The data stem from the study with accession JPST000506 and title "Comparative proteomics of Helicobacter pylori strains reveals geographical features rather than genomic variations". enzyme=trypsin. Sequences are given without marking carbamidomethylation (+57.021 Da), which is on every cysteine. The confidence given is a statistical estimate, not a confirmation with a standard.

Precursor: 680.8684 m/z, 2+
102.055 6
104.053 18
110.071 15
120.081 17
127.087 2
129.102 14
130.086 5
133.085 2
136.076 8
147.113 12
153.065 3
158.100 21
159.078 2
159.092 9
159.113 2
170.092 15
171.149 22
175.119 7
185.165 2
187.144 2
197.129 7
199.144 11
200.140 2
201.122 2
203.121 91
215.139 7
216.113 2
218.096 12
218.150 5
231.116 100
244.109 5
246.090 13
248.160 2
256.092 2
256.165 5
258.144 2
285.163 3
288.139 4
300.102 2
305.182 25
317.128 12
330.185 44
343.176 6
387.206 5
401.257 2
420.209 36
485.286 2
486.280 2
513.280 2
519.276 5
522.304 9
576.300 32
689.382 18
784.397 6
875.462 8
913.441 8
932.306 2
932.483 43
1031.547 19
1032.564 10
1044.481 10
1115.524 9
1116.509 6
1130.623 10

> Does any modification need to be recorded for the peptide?
Yes, it is modified: deamidation on N10.

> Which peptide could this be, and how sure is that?
1. MVVVGWLGVN[Deamidated]SAK 99%

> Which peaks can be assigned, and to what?
104.053: Imm-M, 129.102: y1-H2O, 130.086: y1-NH3, 147.113: y1, 159.078: int SA, 159.092: Imm-W, 171.149: int VV-CO, 199.144: int VV, 200.140: y2-H2O, 201.122: y2-NH3, 203.121: a2, 216.113: int GW-CO, 218.150: y2, 231.116: b2, 244.109: int GW, 256.165: int VVG, 305.182: y3, 330.185: b3, 343.176: int VGW, 420.209: y4, 519.276: y5, 576.300: y6, 689.382: y7, 875.462: y8, 932.483: y9, 1031.547: y10, 1032.564: y10 13C, 1130.623: y11